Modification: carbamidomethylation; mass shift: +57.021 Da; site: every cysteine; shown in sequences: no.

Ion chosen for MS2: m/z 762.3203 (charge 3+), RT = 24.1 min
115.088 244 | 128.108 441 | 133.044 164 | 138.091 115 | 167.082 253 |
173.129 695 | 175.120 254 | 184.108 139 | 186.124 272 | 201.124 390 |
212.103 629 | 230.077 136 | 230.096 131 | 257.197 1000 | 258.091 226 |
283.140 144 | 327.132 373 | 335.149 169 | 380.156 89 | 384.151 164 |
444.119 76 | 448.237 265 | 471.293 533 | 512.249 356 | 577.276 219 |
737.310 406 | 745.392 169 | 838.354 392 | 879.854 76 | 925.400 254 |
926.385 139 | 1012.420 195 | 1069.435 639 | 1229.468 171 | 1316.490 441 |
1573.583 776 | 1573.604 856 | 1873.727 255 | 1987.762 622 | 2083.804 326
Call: VTPNDGKPCSCGSSTCEICR
Probability: 99%
Mods: only the fixed ones | Calculated mass: 2283.9341 Da | Explained intensity: 67% | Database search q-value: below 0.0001 | From protein: CRISPR system Cms endoribonuclease Csm3 (HMPREF9195_00771, A0AA87NRD5) | Position in protein: 68-87 | Precursor neutral mass: 2283.939 Da
Interpreted peaks:
  133.044 Imm-C(cam)
  173.129 a2
  175.120 y1
  184.108 PN-CO internal
  186.124 GK internal
  201.124 b2
  212.103 PN internal
  230.077 ND internal
  230.096 PC-CO internal
  258.091 PC internal
  327.132 PND internal
  335.149 y2
  384.151 PNDG internal
  448.237 y3
  512.249 PNDGK internal
  577.276 y4
  737.310 y5
  838.354 y6
  879.854 y15++
  925.400 y7
  1012.420 y8
  1069.435 y9
  1229.468 y10
  1316.490 y11
  1573.583 y13
  1873.727 y16
  1987.762 y17

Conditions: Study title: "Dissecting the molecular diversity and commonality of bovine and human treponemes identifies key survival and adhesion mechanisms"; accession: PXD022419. Experimental condition: material: cell pellet. Digest: trypsin. Instrument used: Q Exactive.